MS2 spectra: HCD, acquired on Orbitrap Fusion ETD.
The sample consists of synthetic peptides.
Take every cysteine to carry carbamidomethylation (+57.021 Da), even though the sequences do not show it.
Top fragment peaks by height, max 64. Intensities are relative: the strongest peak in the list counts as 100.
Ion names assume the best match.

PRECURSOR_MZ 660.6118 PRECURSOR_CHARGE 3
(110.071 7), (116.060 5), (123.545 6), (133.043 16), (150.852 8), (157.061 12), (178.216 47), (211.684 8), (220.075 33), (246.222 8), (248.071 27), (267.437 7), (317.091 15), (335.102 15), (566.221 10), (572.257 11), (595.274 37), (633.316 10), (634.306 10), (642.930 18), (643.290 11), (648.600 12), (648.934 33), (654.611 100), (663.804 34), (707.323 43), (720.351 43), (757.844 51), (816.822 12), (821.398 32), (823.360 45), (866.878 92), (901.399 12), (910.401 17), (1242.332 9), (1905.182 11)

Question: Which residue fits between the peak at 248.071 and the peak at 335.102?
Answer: The match is serine (S): gap 87.031, residue mass 87.032.

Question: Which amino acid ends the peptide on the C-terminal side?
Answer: That is lysine (K).

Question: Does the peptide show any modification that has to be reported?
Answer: Negative.

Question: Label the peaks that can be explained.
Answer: 633.316 (y7), 720.351 (y8), 821.398 (y9), 595.274 (y13(2+)), 663.804 (y14(2+)), 707.323 (y15(2+)), 757.844 (y16(2+)), 823.360 (y17(2+)), 866.878 (y18(2+)), 910.401 (y19(2+)), 248.071 (b2), 335.102 (b3), 816.822 (b16(2+)), 901.399 (y19-H2O(2+)), 317.091 (b3-H2O), 133.043 (a1), 220.075 (a2), 654.611 (prec-H2O(3+)), 110.071 (Imm-H)

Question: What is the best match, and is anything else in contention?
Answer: CSSMTSHGSSHTSGVESGGK [99%]

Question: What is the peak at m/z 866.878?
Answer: mz=866.878; ion=y18(2+); description=the last 18 residues (SMTSHGSSHTSGVESGGK), charge 2+

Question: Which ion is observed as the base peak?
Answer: At m/z 654.611: prec-H2O(3+), corresponding to the whole peptide after loss of water.

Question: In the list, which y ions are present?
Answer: y7, y8, y9, y13, y14, y15, y16, y17, y18 and y19.